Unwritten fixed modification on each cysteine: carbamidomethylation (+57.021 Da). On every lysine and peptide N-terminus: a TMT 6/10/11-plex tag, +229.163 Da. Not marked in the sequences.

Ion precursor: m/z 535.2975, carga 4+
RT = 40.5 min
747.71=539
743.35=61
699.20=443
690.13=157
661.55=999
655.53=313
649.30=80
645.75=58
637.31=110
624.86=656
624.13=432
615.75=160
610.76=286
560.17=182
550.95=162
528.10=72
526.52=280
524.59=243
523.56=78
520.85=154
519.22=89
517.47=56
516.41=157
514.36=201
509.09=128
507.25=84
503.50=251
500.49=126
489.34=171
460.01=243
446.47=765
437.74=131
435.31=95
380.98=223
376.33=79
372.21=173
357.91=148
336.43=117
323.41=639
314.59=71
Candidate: TKTEISEMN(+0.98)RNISR (0.95)
Mass error: +2.0 ppm
Explained intensity: 47%
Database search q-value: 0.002
Source protein: Keratin, type II cytoskeletal 8 (KRT8, P05787)
Location: 303-316
Protein's organism: Homo sapiens
Measured neutral mass: 2137.161 Da
Order taken from the database: T1-E4, N11-S13
What each peak is: 323.41: y(5)++ | 380.98: y(6)++ | 446.47: y(7)++ | 460.01: b(4)++ | 489.34: y(4)+ | 516.41: b(5)++ | 560.17: b(6)++ | 610.76: y(10)++ | 624.86: b(7)++ | 655.53: b(13)+++ | 690.13: b(8)++ | 743.35: y(6)-NH3+ | 747.71: b(9)++

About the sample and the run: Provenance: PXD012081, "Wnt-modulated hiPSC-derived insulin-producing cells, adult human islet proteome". The biological material was derived from Homo sapiens. Experimental condition: run type: fraction series; material: hiPSC-derived pancreatic endocrine cells and adult pancreatic islets (mixed in TMT pool); extract: basic pH reversed-phase peptide fraction. Digested with trypsin. MS2 spectra: CID, acquired on Orbitrap Fusion. Expect fragment mass errors of up to 0.5 m/z.